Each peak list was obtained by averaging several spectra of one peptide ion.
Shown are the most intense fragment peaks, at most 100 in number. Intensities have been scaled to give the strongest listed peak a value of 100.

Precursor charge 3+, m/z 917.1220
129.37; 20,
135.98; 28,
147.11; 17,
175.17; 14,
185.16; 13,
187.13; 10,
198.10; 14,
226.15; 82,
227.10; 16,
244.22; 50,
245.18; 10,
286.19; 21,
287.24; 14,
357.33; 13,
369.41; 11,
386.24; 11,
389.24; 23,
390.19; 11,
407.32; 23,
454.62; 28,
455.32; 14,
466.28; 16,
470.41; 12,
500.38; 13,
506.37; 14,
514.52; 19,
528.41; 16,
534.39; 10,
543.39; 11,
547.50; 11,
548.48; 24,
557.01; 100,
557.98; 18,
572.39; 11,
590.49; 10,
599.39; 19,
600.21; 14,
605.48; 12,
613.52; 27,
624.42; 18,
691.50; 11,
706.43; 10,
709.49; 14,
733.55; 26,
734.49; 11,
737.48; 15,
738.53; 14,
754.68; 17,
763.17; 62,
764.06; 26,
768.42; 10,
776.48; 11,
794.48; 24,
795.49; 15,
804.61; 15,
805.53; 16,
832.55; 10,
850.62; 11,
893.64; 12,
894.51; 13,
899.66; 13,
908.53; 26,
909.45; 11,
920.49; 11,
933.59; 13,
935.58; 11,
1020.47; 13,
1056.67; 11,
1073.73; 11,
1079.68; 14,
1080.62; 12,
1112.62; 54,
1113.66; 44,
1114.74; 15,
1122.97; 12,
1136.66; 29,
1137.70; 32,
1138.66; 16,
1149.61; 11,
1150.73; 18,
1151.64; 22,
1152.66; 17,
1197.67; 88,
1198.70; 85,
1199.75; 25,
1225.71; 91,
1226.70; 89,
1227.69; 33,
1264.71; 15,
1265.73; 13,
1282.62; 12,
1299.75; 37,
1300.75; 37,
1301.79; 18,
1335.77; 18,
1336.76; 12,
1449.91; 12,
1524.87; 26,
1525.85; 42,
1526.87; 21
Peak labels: 147.11 = y1; 244.22 = y2; 407.32 = y3; 506.37 = y4; 605.48 = y5; 733.55 = y7; 804.61 = y8; 935.58 = y9; 1079.68 = y11; 1136.66 = y12; 1299.75 = y13; 1524.87 = y15; 763.17 = y15^2; 466.28 = b4; 624.42 = b6; 737.48 = b7; 369.41 = b7^2; 794.48 = b8; 908.53 = b9; 528.41 = b10^2; 1112.62 = b11; 557.01 = b11^2; 1225.71 = b12; 613.52 = b12^2; 1122.97 = b23^2; 226.15 = y2-H2O; 776.48 = b8-H2O; 709.49 = a7; 1197.67 = a12; 734.49 = y7 iso1; 795.49 = b8 iso1; 909.45 = b9 iso1; 1080.62 = y11 iso1; 1113.66 = b11 iso1; 1300.75 = y13 iso1
First choice: GRHDSAIGNFGIPQYGGSMAGAVVYPK
Confidence: 99%
Elemental formula: C122H185N35O36S
Theoretical neutral mass: 2748.3442 Da
Bonds covered: 19 of 26

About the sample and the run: Species of origin: Zea mays. The data were collected using HCD fragmentation. The fragment scans are low resolution (about ±0.5 m/z).